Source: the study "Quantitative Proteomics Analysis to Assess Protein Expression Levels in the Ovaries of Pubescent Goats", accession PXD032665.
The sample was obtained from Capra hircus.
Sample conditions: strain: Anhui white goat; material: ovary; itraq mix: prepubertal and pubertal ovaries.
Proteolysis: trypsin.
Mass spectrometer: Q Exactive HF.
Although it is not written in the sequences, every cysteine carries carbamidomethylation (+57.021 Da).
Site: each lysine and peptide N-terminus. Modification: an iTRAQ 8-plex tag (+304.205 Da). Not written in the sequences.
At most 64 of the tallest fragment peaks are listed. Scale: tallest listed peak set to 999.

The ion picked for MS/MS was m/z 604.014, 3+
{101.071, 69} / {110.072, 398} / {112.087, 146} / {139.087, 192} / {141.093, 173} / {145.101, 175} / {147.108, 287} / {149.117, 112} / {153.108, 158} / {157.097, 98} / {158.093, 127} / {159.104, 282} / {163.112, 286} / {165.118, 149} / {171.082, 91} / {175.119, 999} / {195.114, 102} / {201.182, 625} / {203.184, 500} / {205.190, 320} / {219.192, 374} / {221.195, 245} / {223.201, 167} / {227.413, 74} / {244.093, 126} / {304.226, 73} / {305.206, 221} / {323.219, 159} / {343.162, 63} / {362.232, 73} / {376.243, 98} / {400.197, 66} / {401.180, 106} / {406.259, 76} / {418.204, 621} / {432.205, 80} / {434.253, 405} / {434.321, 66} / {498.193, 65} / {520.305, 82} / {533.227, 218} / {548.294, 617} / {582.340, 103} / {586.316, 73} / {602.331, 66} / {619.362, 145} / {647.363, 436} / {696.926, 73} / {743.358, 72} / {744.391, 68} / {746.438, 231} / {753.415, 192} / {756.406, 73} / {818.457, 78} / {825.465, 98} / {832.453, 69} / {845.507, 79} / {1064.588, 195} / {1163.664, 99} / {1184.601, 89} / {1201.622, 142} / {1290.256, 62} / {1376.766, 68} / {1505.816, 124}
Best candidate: ENVVVKDQDR (prob. 0.99)
PTMs: only the fixed ones
Chemical formula: C63[13C]14H132N22[15N]2O25
Monoisotopic mass: 1809.0206 Da
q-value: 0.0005
Order not fixed by the main ion series: Q8-D9
Fragment ions:
- 175.12: y1
- 418.20: y3
- 533.23: y4
- 1064.59: y6
- 1163.66: y7
- 582.34: y7^2
- 1376.77: y9
- 434.25: b1
- 548.29: b2
- 647.36: b3
- 746.44: b4
- 845.51: b5
- 696.93: b7^2
- 818.46: b9^2
- 158.09: y1-NH3
- 400.20: y3-H2O
- 401.18: y3-NH3
- 406.26: a1
- 520.31: a2
- 619.36: a3
- 244.09: DQ internal
- 101.07: Q immonium
- 112.09: R-NH3 immonium